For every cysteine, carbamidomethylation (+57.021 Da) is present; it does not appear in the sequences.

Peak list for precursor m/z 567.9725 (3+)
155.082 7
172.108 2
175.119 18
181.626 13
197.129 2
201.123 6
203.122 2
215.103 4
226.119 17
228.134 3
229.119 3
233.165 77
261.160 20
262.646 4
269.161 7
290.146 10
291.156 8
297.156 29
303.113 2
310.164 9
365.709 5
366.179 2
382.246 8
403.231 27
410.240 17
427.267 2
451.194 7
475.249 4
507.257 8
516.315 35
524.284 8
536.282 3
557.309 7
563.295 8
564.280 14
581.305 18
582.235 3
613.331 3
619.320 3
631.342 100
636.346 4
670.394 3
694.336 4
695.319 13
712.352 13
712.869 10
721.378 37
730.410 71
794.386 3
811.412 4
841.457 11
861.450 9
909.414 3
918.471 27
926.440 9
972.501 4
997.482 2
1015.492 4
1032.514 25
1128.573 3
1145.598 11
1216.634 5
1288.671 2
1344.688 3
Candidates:
1) FIPGAALNGMVDLLDR | 99%
Formula: C76H124N20O22S
Monoisotopic mass: 1700.8920 Da
Matched intensity: 77%
Cleavages seen: 13 of 15
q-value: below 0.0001
Fragment ions: y(5)+ (631.342), a(2)+ (233.165), y(6)+ (730.410), y(14)++ (721.378), y(4)+ (516.315), internal PGAA (297.156), y(3)+ (403.231), y(8)+ (918.471), y(9)+ (1032.514), b(2)+ (261.160), y(1)+ (175.119), internal PGAAL (410.240), internal PGA (226.119), y(10)+ (1145.598), b(9)+ (841.457), y(14)-NH3++ (712.869), y(2)+ (290.146), y(7)+ (861.450), internal PGAALN (524.284), internal PG (155.082), b(6)+ (557.309), internal DL-CO (201.123), y(6)++ (365.709), y(11)+ (1216.634), internal VD (215.103), y(9)-NH3+ (1015.492), b(10)+ (972.501), internal DL (229.119), y(13)+ (1344.688), y(10)-NH3+ (1128.573), b(7)+ (670.394), y(5)-H2O+ (613.331), internal LN (228.134), internal NGM (303.113)

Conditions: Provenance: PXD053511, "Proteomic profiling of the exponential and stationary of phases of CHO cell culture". This one is from Cricetulus griseus. Experimental condition: strain: CHO-K1GS (non-antibody producing); material: cell pellet; medium: CD FortiCHO with 4 mM L-glutamine; treatment: cycloheximide before harvest; dose: 100 µg/ml for 5 min; time: 96 h (exponential phase). Digestion of the proteins employed trypsin. Fragment spectra were generated by HCD and measured on Orbitrap Eclipse.